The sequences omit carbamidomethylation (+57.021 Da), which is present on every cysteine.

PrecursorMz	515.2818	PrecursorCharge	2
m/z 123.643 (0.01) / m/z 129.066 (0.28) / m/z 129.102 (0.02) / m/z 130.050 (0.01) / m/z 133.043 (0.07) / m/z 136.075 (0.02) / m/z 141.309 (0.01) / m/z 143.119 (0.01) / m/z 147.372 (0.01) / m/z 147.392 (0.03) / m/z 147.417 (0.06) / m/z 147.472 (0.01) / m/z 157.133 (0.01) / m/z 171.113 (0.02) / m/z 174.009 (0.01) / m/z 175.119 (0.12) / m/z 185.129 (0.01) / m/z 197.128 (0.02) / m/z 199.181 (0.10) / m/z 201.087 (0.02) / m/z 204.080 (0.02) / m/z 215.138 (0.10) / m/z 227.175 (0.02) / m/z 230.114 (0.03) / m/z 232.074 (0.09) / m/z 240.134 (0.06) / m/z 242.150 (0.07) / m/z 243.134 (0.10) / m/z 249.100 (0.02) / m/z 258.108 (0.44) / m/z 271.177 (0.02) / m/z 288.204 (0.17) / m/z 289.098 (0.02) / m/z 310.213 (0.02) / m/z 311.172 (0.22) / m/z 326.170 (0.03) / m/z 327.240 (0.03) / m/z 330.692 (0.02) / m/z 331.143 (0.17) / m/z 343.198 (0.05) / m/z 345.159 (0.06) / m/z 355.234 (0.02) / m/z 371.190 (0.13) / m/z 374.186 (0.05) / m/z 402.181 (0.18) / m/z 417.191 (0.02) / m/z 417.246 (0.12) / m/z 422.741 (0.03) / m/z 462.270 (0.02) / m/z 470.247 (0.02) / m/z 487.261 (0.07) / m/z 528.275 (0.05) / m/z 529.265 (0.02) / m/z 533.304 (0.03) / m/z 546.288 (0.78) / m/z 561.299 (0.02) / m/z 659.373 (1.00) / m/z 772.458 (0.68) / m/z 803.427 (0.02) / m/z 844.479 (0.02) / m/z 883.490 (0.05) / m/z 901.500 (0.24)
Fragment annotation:
- 175.119: y_1 +R
- 288.204: y_2 +L
- 417.246: y_3 +E
- 546.288: y_4 +E
- 659.373: y_5 +I
- 772.458: y_6 +L
- 901.500: y_7 +E
- 129.066: b_2 +GA
- 258.108: b_3 +E
- 371.190: b_4 +L
- 271.177: y_2-17
- 528.275: y_4-18
- 529.265: y_4-17
- 883.490: y_7-18
- 230.114: a_3
- 343.198: a_4
- 199.181: internal LI-28
- 201.087: internal AE
- 215.138: internal EL-28
- 227.175: internal LI
- 243.134: internal EL
Proposed sequence: GAELIEELR 99%
PTMs: none
Calculated monoisotopic mass: 1028.5502 Da
Precursor error: -1.1 ppm
Intensity explained: 73%
Bonds covered: 7 of 8
Order not fixed by the main ion series: G1-A2

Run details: Species in the dataset: Spodoptera frugiperda and Trichoplusia ni. Sample conditions: strain: High Five; material: cells; extract: tryptic peptides, high pH reversed-phase prefractionated; method: MaxQuant Andromeda peak list, HCD FTMS. The digesting enzyme was trypsin. Where isotope peaks gave a fragment's charge, it was converted to its singly charged m/z.